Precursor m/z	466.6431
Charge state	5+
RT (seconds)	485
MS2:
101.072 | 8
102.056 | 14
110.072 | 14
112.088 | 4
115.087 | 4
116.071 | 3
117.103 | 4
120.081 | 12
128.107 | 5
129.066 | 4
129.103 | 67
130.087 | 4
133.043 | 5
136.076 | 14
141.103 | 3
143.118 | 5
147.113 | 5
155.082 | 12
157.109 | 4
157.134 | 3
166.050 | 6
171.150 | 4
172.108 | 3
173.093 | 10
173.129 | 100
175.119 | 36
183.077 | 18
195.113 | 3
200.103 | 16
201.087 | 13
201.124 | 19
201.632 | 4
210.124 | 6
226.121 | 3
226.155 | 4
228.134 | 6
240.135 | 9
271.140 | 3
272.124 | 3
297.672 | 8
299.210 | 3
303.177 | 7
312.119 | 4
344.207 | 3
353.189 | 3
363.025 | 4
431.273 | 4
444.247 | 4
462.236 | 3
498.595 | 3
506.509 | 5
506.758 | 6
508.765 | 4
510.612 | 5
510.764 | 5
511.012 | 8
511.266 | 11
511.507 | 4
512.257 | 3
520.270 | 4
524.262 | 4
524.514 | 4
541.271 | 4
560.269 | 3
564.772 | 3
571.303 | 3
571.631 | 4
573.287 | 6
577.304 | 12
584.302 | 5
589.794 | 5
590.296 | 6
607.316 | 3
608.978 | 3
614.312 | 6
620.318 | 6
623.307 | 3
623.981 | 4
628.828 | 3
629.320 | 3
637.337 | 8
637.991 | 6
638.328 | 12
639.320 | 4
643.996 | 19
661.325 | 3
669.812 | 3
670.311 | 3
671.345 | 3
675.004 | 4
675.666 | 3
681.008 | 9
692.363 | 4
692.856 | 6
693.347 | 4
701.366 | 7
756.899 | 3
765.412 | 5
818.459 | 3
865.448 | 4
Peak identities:
101.072,imm. Q
102.056,imm. E
112.088,imm. R-17
157.109,y1-18
173.129,a2
175.119,y1
201.124,b2
201.632,y3(2+)
271.140,internal-AQA
272.124,internal-AEA
344.207,y5(2+)
444.247,y7(2+)
508.765,y8(2+)
510.612,y12(3+)
564.772,y9-17(2+)
573.287,y9(2+)
577.304,y14(3+)
584.302,b11-17(2+)
620.318,y15(3+)
628.828,y10-17(2+)
637.337,y10(2+)
643.996,y16(3+)
671.345,b7
692.363,y11-18(2+)
692.856,y11-17(2+)
701.366,y11(2+)
756.899,y12-17(2+)
765.412,y12(2+)
865.448,y14(2+)
Matches:
1) SLAQAEAEKQKEEAEREARR, confident, 99%
Theoretical neutral mass: 2328.1782 Da
Precursor error: +0.4 ppm
Share of listed intensity explained: 40%
Protein's organism: Homo sapiens

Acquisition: Derived from Homo sapiens. Protein digestion was performed with trypsin. Method used for fragmentation: HCD.